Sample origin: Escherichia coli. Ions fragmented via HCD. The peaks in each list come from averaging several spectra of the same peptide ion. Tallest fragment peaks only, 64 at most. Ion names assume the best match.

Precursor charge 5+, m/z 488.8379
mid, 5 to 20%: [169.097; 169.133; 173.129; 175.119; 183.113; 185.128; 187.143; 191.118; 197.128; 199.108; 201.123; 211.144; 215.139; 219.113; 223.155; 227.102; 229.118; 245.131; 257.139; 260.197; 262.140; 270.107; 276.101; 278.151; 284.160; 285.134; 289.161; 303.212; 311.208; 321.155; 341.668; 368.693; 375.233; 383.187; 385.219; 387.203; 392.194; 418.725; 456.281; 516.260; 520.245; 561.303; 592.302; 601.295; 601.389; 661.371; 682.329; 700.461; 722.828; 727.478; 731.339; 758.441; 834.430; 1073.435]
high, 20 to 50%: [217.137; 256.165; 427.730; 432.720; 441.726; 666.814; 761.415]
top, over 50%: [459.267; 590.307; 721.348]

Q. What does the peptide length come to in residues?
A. A total of 20 residues.

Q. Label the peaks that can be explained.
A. 260.197 y2; 601.295 y9++; 666.814 y10++; 731.339 y11++; 285.134 b2; 284.160 b5++; 682.329 b6; 341.668 b6++; 392.194 b7++; 441.726 b8++; 520.245 b13+++; 722.828 y11-NH3++; 383.187 b7-H2O++; 432.720 b8-H2O++; 257.139 a2; 270.107 int PGD

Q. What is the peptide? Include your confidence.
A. HFKPGDTVPEMYRTDEYNIK
Probability: 99%

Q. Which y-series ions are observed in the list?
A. y2, y9, y10 and y11.

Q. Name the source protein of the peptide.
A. Nickel/cobalt homeostasis protein RcnB (rcnB, P64534), residues 48 to 67.

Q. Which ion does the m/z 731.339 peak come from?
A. What appears at m/z 731.339 is y11++, namely the last 11 residues (EMYRTDEYNIK), charge 2+.

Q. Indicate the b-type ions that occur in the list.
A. b2, b5, b6, b7, b8 and b13.